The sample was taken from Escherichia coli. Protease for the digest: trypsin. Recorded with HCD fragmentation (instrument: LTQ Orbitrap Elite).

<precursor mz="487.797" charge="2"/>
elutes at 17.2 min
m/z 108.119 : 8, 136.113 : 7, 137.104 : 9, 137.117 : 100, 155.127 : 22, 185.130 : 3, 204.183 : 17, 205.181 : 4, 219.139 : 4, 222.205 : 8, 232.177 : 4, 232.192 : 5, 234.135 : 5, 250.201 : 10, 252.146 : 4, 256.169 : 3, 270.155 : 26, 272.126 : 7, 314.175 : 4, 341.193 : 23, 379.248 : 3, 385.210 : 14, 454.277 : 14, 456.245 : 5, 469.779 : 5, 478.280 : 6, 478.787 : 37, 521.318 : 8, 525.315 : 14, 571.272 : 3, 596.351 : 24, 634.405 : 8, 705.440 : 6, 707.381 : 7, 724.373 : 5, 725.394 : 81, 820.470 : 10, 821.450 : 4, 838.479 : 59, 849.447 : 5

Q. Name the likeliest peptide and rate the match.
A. K[+8.0142]IEAALADK[+8.0142], near certain

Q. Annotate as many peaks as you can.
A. 137.117 = y1-H2O, 725.394 = y7, 838.479 = y8, 270.155 = y2, 596.351 = y6, 341.193 = y3, 155.127 = y1, 525.315 = y5, 385.210 = IEAA internal, 454.277 = y4, 250.201 = b2, 820.470 = b8, 634.405 = b6, 521.318 = b5, 222.205 = a2, 707.381 = y7-H2O, 272.126 = EAA internal, 705.440 = b7, 232.192 = b2-H2O, 252.146 = y2-H2O, 314.175 = IEA internal, 821.450 = y8-NH3, 256.169 = AAL internal, 379.248 = b3, 185.130 = AL internal

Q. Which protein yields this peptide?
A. Ribosome-recycling factor (frr, P0A807), residues 170 to 178.

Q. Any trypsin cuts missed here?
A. Missed cleavages: none.

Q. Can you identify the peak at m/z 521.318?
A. The ion at m/z 521.318 is b5, corresponding to the first 5 residues (KIEAA), charge 1+.

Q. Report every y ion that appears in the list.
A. y1, y2, y3, y4, y5, y6, y7 and y8.